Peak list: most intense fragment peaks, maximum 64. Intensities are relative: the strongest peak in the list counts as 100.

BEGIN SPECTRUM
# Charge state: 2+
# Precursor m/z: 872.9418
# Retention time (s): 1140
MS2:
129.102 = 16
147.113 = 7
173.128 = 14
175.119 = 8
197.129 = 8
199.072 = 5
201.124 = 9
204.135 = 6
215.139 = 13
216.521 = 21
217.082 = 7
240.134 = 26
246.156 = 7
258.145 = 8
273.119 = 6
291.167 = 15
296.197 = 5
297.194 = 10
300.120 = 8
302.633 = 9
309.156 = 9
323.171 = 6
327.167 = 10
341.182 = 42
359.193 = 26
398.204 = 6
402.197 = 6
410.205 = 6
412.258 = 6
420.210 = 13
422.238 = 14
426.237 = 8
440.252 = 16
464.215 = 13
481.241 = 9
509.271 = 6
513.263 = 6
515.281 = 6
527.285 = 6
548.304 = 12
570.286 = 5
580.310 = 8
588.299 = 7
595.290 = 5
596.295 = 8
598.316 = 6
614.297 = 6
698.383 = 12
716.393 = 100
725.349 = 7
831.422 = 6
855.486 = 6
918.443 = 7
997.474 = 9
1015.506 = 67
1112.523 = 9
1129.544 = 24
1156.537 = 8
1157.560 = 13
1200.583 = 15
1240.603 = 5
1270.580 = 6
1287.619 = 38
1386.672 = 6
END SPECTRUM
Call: GSLTVSANPSDPAKESGK
Conf.: 0.99
Theoretical neutral mass: 1743.8639 Da; Precursor mass error: +2.9 ppm; Intensity explained: 70%; Backbone bonds with an ion: 13 of 17; Source protein: Expressed protein (EmuJ_000235800, A0A087W1M0); Protein's organism: Echinococcus multilocularis; Precursor neutral mass: 1743.869 Da
Identified fragments:
* 129.102 = y1-H2O
* 147.113 = y1
* 173.128 = internal-SL-CO
* 197.129 = internal-LT-H2O
* 199.072 = internal-ES-H2O
* 201.124 = internal-SL
* 204.135 = y2
* 215.139 = internal-LT
* 217.082 = internal-ES
* 240.134 = b3-H2O
* 258.145 = b3
* 273.119 = internal-SAN
* 291.167 = y3
* 297.194 = internal-PAK
* 300.120 = internal-PSD
* 341.182 = b4-H2O
* 359.193 = b4
* 402.197 = y4-H2O
* 420.210 = y4
* 426.237 = internal-PAKE
* 440.252 = b5-H2O
* 513.263 = internal-PAKES
* 527.285 = b6-H2O
* 548.304 = y5
* 570.286 = internal-PAKESG
* 598.316 = b7-H2O
* 698.383 = y7-H2O
* 716.393 = y7
* 831.422 = y8
* 1015.506 = y10
* 1112.523 = y11-NH3
* 1129.544 = y11
* 1200.583 = y12
* 1287.619 = y13

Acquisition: The sample was prepared from Echinococcus multilocularis. The sample: material: metacestode vesicle tissue; method: nanoLC C18, Q Exactive, data-dependent label-free. Cleaved with trypsin. The fragments were produced by HCD.